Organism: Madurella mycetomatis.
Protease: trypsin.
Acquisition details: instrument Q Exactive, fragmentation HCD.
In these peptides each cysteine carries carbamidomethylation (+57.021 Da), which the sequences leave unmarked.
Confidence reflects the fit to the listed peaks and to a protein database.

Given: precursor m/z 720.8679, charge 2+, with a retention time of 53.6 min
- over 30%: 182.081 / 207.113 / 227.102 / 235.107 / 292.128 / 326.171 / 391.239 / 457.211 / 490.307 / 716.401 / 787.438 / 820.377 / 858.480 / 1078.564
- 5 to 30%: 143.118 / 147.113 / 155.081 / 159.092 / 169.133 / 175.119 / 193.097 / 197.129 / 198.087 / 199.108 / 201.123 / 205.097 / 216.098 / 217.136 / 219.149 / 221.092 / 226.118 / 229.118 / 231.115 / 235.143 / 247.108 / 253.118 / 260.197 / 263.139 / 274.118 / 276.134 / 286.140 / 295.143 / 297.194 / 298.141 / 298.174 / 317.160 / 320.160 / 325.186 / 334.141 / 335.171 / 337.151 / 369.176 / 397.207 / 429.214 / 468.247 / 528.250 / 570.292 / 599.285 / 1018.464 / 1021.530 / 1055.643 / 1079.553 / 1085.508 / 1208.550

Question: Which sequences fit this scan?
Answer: AGSFGYAAPEVMLK [good]

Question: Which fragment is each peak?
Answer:
147.113: y1
260.197: y2
391.239: y3
490.307: y4
716.401: y6
787.438: y7
858.480: y8
1021.530: y9
1078.564: y10
216.098: b3
198.087: b3-H2O
274.118: internal GSF-H2O
292.128: internal GSF
298.141: internal APE
326.171: internal PEV
369.176: internal AAPE
397.207: internal APEV
457.211: internal PEVM
570.292: internal PEVML

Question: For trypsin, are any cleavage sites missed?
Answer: No.